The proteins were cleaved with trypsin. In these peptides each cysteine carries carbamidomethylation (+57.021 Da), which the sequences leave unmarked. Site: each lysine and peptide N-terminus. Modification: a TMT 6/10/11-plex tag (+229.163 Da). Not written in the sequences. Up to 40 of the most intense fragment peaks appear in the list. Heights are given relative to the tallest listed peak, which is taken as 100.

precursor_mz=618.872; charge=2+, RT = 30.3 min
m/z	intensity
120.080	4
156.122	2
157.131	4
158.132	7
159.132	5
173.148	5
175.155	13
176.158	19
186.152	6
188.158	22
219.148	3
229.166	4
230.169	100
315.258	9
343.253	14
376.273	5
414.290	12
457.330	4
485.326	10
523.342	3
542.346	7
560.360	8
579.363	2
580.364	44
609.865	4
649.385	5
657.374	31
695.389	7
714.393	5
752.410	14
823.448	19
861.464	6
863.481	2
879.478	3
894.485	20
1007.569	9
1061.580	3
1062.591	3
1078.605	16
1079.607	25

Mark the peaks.
y_1 = 376.273, y_2 = 523.342, y_3 = 580.364, y_4 = 695.389, y_5 = 752.410, y_6 = 823.448, y_7 = 894.485, b_1 = 343.253, b_2 = 414.290, b_3 = 485.326, b_4 = 542.346, b_5 = 657.374, b_6 = 714.393, b_7 = 861.464, a_1 = 315.258, a_3 = 457.330, precursor-H2O++ = 609.865, imm F = 120.080, cleaved tag = 230.169

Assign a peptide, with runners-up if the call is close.
LAAGN[Deamidated]GFK 99%

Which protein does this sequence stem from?
phosphoglucomutase (alpha-D-glucose-1,6-bisphosphate-dependent) (HaLaN_08667, A0A699ZBQ4, Haematococcus lacustris), residues 39 to 46; the same sequence is also encoded elsewhere (other genes: 1).

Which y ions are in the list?
y1, y2, y3, y4, y5, y6 and y7.

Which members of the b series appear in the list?
b1, b2, b3, b4, b5, b6 and b7.

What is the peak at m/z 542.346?
The ion b_4 gives the peak at m/z 542.346; it corresponds to the first 4 residues (LAAG), charge 1+.